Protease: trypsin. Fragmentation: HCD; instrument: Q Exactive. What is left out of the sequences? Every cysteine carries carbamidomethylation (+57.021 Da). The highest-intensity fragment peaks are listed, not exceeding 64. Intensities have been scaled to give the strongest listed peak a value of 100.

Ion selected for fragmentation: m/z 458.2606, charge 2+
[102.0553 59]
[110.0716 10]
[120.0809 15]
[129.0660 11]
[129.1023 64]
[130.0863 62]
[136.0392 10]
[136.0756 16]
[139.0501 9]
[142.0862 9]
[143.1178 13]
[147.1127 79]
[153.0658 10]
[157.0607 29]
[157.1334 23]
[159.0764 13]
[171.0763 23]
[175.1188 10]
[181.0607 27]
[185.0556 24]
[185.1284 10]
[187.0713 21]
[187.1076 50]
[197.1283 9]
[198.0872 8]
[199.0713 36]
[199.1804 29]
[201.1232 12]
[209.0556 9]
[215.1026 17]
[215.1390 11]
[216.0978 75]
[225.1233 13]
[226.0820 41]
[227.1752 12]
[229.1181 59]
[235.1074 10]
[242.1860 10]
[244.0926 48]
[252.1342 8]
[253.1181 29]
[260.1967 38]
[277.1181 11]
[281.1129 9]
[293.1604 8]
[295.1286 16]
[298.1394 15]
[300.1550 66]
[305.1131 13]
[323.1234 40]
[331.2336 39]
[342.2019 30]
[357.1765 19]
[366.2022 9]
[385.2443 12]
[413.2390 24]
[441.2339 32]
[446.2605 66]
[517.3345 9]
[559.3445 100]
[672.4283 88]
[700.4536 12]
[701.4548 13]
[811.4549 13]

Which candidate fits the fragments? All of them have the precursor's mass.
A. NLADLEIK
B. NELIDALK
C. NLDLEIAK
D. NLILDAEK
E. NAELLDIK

Choice B (NELIDALK). Matched ions (b and y): 2 for A, 8 for B, 2 for C, 1 for D and 2 for E.

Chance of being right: 0.99
Annotated peaks: 102.06 imm(E); 129.10 y1-H2O+; 130.09 y1-NH3+; 147.11 y1+; 216.10 a2+; 226.08 b2-H2O+; 242.19 y2-H2O+; 244.09 b2+; 260.20 y2+; 300.16 internal-IDA; 331.23 y3+; 342.20 internal-LID; 357.18 b3+; 413.24 internal-LIDA; 446.26 y4+; 559.34 y5+; 672.43 y6+